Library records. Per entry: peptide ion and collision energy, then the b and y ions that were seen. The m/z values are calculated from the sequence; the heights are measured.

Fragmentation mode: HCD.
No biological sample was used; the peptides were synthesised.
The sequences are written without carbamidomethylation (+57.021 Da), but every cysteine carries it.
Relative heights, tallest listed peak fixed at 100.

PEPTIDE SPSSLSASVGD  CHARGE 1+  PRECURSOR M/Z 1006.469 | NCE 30
185.092:49 (b2)
272.124:67 (b3)
290.135:23 (y3)
359.156:70 (b4)
472.240:100 (b5)
535.236:51 (y6)
559.272:77 (b6)
630.309:65 (b7)
648.320:26 (y7)
717.341:74 (b8)
816.410:26 (b9)

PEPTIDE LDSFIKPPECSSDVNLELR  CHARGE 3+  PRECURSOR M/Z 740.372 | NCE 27
175.119:4 (y1)
229.118:49 (b2)
288.203:10 (y2)
316.150:16 (b3)
372.224:1 (y6^2+)
463.219:15 (b4)
530.330:7 (y4)
576.303:7 (b5)
596.785:5 (y10^2+)
644.373:29 (y5)
704.398:2 (b6)
709.833:3 (y12^2+)
738.837:2 (b13^2+)
743.441:16 (y6)
758.359:100 (y13^2+)
801.451:1 (b7)
822.406:57 (y14^2+)
858.468:16 (y7)
878.949:37 (y15^2+)
945.500:17 (y8)
952.483:16 (y16^2+)
995.999:62 (y17^2+)
1027.546:5 (b9)
1032.532:16 (y9)
1053.512:29 (y18^2+)
1187.577:1 (b10)
1192.563:6 (y10)
1321.605:1 (y11)
1418.658:4 (y12)
1476.667:1 (b13)
1515.711:22 (y13)

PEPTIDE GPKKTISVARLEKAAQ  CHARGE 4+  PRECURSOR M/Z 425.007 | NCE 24
147.076:17 (y1)
313.205:17 (b6^2+)
411.271:17 (b4)
443.759:17 (y8^2+)
493.293:25 (y9^2+)
514.982:8 (y14^3+)
517.651:25 (b15^3+)
536.809:100 (y10^2+)

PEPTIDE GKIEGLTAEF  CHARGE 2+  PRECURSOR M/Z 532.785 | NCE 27
166.086:100 (y1)
186.124:5 (b2)
295.129:8 (y2)
299.208:3 (b3)
366.166:2 (y3)
385.724:1 (b8^2+)
428.250:11 (b4)
467.214:4 (y4)
485.272:3 (b5)
598.356:20 (b6)
637.319:2 (y6)
699.404:13 (b7)
770.441:28 (b8)
899.483:77 (b9)

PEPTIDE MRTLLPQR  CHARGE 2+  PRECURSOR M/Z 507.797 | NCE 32
175.119:100 (y1)
288.149:15 (b2)
303.178:4 (y2)
356.712:6 (b6^2+)
389.197:3 (b3)
400.230:41 (y3)
420.742:3 (b7^2+)
442.277:9 (y7^2+)
502.281:9 (b4)
513.314:16 (y4)
615.365:79 (b5)
626.398:20 (y5)
712.417:3 (b6)
727.446:63 (y6)
840.476:38 (b7)